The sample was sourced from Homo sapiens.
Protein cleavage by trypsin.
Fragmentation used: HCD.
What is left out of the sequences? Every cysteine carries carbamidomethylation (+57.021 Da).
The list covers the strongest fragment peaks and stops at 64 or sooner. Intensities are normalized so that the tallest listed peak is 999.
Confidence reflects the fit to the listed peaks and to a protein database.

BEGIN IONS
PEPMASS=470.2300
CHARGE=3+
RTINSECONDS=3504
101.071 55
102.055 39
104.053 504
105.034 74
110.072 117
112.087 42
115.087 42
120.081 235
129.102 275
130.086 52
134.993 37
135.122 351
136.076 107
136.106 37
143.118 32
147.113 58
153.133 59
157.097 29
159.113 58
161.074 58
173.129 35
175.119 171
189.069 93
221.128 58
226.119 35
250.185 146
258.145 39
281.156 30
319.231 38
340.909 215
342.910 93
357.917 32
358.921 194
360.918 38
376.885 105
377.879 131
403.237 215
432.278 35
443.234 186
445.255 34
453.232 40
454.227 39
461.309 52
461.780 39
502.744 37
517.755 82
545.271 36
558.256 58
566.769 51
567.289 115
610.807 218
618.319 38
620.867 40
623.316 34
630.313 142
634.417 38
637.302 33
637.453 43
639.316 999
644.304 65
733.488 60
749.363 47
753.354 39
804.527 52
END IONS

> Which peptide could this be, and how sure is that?
- MGSVERMGSGIER	very likely, 90%

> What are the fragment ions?
immonium E at 102.055, immonium M at 104.053, immonium R-NH3 at 112.087, a2 at 161.074, y1 at 175.119, b2 at 189.069, internal SGI at 258.145, y5++ at 281.156, y8++ at 453.232, y9++ at 517.755, y10++ at 567.289, y11++ at 610.807, y6 at 618.319, y12-H2O++ at 630.313, y12++ at 639.316, y7 at 749.363

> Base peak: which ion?
m/z 639.316: y12++, the last 12 residues (GSVERMGSGIER), charge 2+.

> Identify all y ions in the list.
y1, y5, y6, y7, y8, y9, y10, y11 and y12.

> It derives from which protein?
Heterogeneous nuclear ribonucleoprotein M (HNRNPM, P52272), residues 444 to 456.